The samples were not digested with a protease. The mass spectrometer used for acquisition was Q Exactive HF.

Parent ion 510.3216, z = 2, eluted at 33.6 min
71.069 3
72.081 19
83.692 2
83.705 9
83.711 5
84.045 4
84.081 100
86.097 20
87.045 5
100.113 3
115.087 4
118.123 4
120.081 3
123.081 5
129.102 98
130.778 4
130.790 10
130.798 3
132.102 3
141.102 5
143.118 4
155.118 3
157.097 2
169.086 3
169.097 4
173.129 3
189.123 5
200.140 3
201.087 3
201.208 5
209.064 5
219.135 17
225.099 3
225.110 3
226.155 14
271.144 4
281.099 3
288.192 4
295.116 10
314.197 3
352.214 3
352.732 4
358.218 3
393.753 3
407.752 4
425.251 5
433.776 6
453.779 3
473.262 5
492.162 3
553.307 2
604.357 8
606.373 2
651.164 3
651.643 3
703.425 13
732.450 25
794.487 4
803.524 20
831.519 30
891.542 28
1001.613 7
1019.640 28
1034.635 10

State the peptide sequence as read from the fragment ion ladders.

The uncharged mass of the precursor at m/z 510.3216 (2+) is 1018.629 Da.

y ladder as read from the C-terminus, with water plus a proton (19.018) as the base:
y1 132.102: +113.084 = L/I
y2 189.123: +57.021 = G
y3 288.192: +99.069 = V
y4 425.251: +137.059 = H
y5 553.307: +128.056 = Q
y7 794.487: +241.180 = a gap consistent with K + L/I
y8 891.542: +97.055 = P
From the last y ion up to MH+: 128.09 = K

The b ladder begins at 1.007 (a proton) and is read from the N-terminus:
b2 226.155: +225.148 = a gap consistent with K + P
b ion 732.450: +506.295 = a gap, left open
b ion 831.519: +99.069 = V
Subtracting water and the last b ion from MH+: 170.11 = a gap consistent with A + V, or G + L/I

The steps fix KP<241.180>QHVGL, where a mass stands for residues that they leave open. Read L as L or I.

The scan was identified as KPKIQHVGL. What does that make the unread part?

241.180 = KI (calculated 241.179)
Calculated mass 1018.629 Da; observed 1018.629 Da.

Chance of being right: 0.99
Interpreted peaks: 84.081 imm. K-NH3; 831.519 b7; 891.542 y8; 1019.640 precursor; 732.450 b6; 86.097 imm. L/I; 803.524 a7; 72.081 imm. V; 226.155 b2; 703.425 int(PKIQHV); 604.357 int(PKIQH); 189.123 y2; 425.251 y4; 407.752 b7-NH3^2; 288.192 y3; 794.487 y7; 84.045 imm. Q-NH3; 132.102 y1; 358.218 b6-NH3^2; 553.307 y5